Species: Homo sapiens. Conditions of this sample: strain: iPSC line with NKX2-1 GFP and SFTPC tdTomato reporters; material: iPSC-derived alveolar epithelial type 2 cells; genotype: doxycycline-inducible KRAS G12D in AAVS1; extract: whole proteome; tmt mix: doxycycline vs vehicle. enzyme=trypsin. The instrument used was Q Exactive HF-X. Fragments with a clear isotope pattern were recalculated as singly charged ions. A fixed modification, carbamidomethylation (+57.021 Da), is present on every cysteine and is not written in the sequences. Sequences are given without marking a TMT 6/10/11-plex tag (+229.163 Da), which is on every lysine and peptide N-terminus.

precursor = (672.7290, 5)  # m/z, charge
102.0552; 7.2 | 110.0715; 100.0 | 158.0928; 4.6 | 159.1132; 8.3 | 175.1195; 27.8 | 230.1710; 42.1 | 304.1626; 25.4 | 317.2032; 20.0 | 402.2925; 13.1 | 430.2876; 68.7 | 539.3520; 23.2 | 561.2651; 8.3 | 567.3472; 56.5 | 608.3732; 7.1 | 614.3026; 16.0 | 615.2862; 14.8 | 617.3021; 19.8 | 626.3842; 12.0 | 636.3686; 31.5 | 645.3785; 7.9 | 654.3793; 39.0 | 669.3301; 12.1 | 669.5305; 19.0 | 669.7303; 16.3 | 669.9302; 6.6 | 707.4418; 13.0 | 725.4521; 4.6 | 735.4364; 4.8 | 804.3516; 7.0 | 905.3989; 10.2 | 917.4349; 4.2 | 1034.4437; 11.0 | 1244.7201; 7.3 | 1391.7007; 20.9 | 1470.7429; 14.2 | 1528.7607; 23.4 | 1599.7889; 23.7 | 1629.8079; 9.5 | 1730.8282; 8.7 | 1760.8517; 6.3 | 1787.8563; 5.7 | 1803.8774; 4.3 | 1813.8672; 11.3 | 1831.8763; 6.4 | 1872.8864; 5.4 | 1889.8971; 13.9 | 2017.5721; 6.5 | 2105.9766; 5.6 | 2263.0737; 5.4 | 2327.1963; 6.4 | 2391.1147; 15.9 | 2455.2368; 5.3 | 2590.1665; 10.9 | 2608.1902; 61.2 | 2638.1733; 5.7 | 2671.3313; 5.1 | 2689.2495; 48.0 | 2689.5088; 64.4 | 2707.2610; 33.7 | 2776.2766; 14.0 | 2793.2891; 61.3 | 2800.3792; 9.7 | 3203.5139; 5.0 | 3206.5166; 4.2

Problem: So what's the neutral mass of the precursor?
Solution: (m/z − 1.00728) × 5 = 3358.609 Da.

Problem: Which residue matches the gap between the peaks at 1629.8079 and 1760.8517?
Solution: The spacing comes out at 131.0438. That corresponds to methionine (M), residue mass 131.0405.

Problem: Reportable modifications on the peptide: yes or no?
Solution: No, there is none to report.

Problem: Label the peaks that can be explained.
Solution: {"H immonium": 110.0715, "b2": 430.2876, "y21": 2793.2891, "b3": 567.3472, "y20-17": 2689.2495, "cleaved tag": 230.1710, "b4": 654.3793, "b4-18": 636.3686, "y1": 175.1195, "y2": 304.1626, "b12": 1599.7889, "y10": 1528.7607, "a3": 539.3520, "y9": 1391.7007, "b1": 317.2032, "precursor-17^5 M+1": 669.5305, "precursor-17^5 M+2": 669.7303, "y17": 2391.1147, "b11": 1470.7429, "y21-17": 2776.2766, "y13": 1889.8971, "a2": 402.2925, "precursor-17^5": 669.3301, "a4": 626.3842, "b14-18": 1813.8672, "y8": 1034.4437, "y19-17": 2590.1665, "y7": 905.3989, "y11": 1629.8079, "b13": 1730.8282, "y4": 561.2651, "E immonium": 102.0552, "y6": 804.3516, "precursor-17^5 M+3": 669.9302, "b14": 1831.8763, "y12": 1760.8517, "y15": 2105.9766, "b17": 2455.2368, "b5-18": 735.4364, "y1-17": 158.0928, "a14": 1803.8774}

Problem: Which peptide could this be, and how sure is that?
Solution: SLHSVSEERTDEMTHKETNEQEER
Confidence: confident, 99%

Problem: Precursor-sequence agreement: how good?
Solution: The error is -0.4 ppm relative to the theoretical m/z of 672.7293.

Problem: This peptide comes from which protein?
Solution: Protein ELYS (AHCTF1, Q8WYP5), residues 2060 to 2083.

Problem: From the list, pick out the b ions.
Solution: b1, b2, b3, b4, b11, b12, b13, b14 and b17.

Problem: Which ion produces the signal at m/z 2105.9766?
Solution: m/z 2105.9766 = y15; the last 15 residues (TDEMTHKETNEQEER), charge 1+.